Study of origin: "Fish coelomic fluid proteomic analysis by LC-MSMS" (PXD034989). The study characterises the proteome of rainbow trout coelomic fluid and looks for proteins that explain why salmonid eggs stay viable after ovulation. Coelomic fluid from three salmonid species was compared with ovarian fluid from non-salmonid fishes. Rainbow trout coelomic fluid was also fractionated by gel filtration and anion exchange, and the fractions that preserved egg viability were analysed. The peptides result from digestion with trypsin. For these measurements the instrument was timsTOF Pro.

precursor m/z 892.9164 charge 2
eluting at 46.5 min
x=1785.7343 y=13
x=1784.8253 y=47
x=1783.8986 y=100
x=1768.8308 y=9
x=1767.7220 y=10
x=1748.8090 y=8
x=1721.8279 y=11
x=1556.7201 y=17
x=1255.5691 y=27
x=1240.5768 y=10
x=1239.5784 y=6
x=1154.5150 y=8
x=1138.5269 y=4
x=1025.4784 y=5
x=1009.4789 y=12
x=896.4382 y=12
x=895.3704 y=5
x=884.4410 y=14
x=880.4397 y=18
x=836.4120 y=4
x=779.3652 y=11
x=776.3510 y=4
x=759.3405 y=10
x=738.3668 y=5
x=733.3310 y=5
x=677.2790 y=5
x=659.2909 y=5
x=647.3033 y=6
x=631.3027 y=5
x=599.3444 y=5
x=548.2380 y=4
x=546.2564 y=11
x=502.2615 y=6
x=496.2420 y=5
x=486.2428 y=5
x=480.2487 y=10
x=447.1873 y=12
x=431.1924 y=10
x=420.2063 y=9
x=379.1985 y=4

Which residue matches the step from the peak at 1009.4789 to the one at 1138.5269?
The difference is 129.0480, which corresponds to glutamate (E), residue mass 129.0426.

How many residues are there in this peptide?
Peptide length = 16 residues.

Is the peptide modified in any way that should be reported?
Yes, namely oxidation on M4.

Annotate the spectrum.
{"precursor": 1784.8253, "y8": 880.4397, "y14": 1556.7201, "y9": 1009.4789, "b4": 447.1873, "b5": 546.2564, "y4": 480.2487, "b6": 647.3033, "y11": 1239.5784, "y9-H2O++": 496.2420, "y10": 1138.5269, "y3": 379.1985, "b7": 776.3510}

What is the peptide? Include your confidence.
{"VEAM[Oxidation]VTEEGTEITMTK": 0.98}

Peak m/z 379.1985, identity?
The ion y3 gives the peak at m/z 379.1985; it corresponds to the last 3 residues (MTK), charge 1+.

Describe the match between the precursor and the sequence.
theoretical_mz=892.9183; error=-2.1 ppm.

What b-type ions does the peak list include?
b4, b5, b6 and b7.